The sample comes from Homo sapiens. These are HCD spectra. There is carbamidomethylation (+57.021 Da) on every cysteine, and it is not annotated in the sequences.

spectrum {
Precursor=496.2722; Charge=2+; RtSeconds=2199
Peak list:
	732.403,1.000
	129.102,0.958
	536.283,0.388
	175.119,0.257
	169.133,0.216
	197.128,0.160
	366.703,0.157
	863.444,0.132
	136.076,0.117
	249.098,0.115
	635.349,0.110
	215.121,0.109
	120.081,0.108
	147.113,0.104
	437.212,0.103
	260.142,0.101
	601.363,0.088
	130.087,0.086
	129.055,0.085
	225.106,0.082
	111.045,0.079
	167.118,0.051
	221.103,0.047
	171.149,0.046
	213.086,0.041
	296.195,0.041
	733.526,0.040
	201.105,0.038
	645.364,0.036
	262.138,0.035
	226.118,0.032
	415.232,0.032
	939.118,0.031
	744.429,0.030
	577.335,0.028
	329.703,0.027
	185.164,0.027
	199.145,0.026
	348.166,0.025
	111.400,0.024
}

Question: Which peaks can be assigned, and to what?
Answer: F immonium at 120.081, int PV-CO at 169.133, int VV-CO at 171.149, y1 at 175.119, int PV at 197.128, int VV at 199.145, b2 at 260.142, int PVV at 296.195, y6++ at 366.703, y3 at 437.212, y4 at 536.283, y5 at 635.349, y6 at 732.403, y7 at 863.444

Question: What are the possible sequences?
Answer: KMPVVFDR
Confidence: near certain, 99%
Next best: -

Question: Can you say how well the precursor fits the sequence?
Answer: The m/z calculates to 496.2733, so the error is -2.2 ppm.

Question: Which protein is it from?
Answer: Fibronectin type III domain-containing protein 11 (FNDC11, Q9BVV2), residues 207 to 214.

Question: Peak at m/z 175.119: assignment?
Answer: m/z 175.119 is labelled y1, which refers to the last residue (R), charge 1+.